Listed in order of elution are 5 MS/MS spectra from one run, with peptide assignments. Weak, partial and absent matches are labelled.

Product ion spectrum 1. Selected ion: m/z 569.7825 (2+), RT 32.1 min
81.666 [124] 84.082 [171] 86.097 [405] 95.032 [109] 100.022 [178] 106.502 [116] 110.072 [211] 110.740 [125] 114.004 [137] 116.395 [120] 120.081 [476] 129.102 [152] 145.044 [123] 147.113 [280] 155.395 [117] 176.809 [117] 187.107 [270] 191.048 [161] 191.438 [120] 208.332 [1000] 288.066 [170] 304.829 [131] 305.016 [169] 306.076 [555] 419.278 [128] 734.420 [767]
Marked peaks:
y1 +K: 147.113
y6: 734.420
b2 +CS: 191.048
b3 +D: 306.076
y1-H2O: 129.102
b3-H2O: 288.066
imm. K-NH3: 84.082
imm. F: 120.081
Matches:
- CSDVFNQVVK (prob. 80%)

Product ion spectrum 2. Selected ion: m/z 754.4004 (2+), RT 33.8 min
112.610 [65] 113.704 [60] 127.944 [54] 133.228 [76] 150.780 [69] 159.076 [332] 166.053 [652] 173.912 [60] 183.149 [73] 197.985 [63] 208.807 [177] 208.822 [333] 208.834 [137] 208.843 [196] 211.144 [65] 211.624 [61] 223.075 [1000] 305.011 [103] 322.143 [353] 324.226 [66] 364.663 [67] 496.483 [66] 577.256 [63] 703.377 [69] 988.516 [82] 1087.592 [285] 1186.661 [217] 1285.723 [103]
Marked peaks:
y1 +M(+15.99): 166.053
y2 +G: 223.075
y3 +V: 322.143
b2 +LP: 211.144
b3 +L: 324.226
b11: 988.516
b12 +V: 1087.592
b13 +V: 1186.661
b14 +V: 1285.723
y2-CH4SO: 159.076
a2: 183.149
Matches:
- LPLVGGHEGAGVVVGM(+15.99) (prob. 90%)
Modified residues: oxidation on M16 | Chemical formula: C66H110N18O20S | Theoretical neutral mass: 1506.7864 Da | Share of listed intensity explained: 65% | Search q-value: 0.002 | Order not shown by the fragments: L1-P2, V4-G11

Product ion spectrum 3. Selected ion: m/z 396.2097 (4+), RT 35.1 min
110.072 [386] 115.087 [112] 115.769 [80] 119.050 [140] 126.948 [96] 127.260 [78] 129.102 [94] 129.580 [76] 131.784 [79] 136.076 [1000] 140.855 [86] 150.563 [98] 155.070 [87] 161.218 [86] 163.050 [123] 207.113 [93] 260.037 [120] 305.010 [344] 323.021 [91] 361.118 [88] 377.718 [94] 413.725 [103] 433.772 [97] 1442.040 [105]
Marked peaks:
imm. H: 110.072
imm. Y: 136.076
Matches:
- KYAAELHLVHWNT (prob. 45%)

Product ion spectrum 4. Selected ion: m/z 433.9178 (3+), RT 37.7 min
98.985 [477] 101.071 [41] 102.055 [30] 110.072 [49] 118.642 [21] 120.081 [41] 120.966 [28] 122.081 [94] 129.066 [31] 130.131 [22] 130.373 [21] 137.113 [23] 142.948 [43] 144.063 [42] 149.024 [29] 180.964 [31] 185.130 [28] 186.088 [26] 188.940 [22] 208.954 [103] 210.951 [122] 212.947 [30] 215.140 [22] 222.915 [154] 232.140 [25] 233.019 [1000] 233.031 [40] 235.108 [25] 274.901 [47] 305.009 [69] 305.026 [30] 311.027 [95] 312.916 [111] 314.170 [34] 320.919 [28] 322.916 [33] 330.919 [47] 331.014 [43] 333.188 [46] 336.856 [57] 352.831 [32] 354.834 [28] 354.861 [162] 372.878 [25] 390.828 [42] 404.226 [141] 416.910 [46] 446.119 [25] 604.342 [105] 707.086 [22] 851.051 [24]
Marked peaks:
y3 +ASR: 333.188
y4 +A: 404.226
y6 +SL: 604.342
b2 +GA: 129.066
a2: 101.071
Matches:
- GANAILGVSLAASR (prob. 50%)

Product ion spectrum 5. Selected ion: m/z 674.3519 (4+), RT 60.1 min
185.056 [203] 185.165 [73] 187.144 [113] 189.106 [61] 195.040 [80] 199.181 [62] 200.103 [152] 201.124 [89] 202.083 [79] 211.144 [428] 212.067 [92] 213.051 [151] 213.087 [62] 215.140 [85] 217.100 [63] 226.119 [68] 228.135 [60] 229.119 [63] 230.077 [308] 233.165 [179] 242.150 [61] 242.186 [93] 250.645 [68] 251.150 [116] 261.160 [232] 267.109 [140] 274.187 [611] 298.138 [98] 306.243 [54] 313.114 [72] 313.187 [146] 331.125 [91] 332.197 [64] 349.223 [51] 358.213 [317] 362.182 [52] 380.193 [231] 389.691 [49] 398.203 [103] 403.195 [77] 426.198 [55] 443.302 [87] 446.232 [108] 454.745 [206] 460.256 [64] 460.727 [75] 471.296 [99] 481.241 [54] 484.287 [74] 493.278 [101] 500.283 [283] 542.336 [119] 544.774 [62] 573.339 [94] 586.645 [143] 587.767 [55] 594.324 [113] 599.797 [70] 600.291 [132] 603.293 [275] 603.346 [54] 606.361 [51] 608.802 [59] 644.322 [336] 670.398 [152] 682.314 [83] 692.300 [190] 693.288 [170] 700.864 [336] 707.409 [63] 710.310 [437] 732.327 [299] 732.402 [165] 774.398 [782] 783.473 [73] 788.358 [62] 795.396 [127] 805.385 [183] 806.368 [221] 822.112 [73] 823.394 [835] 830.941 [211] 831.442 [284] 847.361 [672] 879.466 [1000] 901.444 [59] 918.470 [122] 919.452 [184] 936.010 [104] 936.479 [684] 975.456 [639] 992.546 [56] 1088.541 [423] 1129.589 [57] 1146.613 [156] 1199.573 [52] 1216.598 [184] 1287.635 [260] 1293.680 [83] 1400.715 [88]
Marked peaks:
y2 +VR: 274.187
y4 +PE: 500.283
y4^2: 250.645
y5 +C: 603.293
y7 +DE: 847.361
y8 +K: 975.456
y9 +L: 1088.541
y9^2: 544.774
y10 +Q: 1216.598
y10^2: 608.802
y11 +A: 1287.635
y11^2: 644.322
y12 +L: 1400.715
y12^2: 700.864
y13^2 +F: 774.398
y14^2 +L: 830.941
y15^2 +P: 879.466
y15^3: 586.645
y16^2 +L: 936.010
y17^2 +L: 992.546
y21^3: 822.112
b2 +DN: 230.077
b3 +T: 331.125
b6 +IEH: 710.310
b7 +L: 823.394
b8 +L: 936.479
b10 +PL: 1146.613
b11 +F: 1293.680
y10-NH3: 1199.573
y10-H2O^2: 599.797
y10-NH3^2: 600.291
b2-H2O: 212.067
b2-NH3: 213.051
b3-H2O: 313.114
b4-H2O: 426.198
b6-H2O: 692.300
b6-NH3: 693.288
b7-H2O: 805.385
b7-NH3: 806.368
b7-H2O^2: 403.195
b8-H2O: 918.470
b8-NH3: 919.452
b10-NH3: 1129.589
a2: 202.083
a6: 682.314
a7: 795.396
internal TI-CO: 187.144
internal AQ: 200.103
internal EV-CO: 201.124
internal LP: 211.144
internal TI: 215.140
internal EV: 229.119
internal LF-CO: 233.165
internal QL: 242.150
internal LK: 242.186
internal HL: 251.150
internal LF: 261.160
internal EH: 267.109
internal LAQ: 313.187
internal FLA: 332.197
internal PLF: 358.213
internal IEH-H2O: 362.182
internal IEH: 380.193
internal FLAQ: 460.256
internal LPLF: 471.296
internal TIEH: 481.241
internal IEHL: 493.278
internal PLFLA: 542.336
y14^2+i: 831.442
Matches:
- DNTIEHLLPLFLAQLKDECPEVR with an M+1 precursor (prob. 99%)
Modified residues: none | Chemical formula: C120H193N31O37S | Theoretical neutral mass: 2692.3894 Da | Share of listed intensity explained: 84% | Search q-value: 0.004 | Order not shown by the fragments: D1-N2, I4-H6, D17-E18, P20-E21, V22-R23

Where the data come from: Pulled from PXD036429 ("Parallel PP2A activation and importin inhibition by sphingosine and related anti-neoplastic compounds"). Species of origin: Mus musculus. Recorded for this sample: material: recombinant PPP2R1A protein; treatment: 893-diazirine UV crosslinking; dose: 10 µM probe. Proteins were proteolysed with trypsin. Fragmentation by HCD; spectra measured on Q Exactive HF.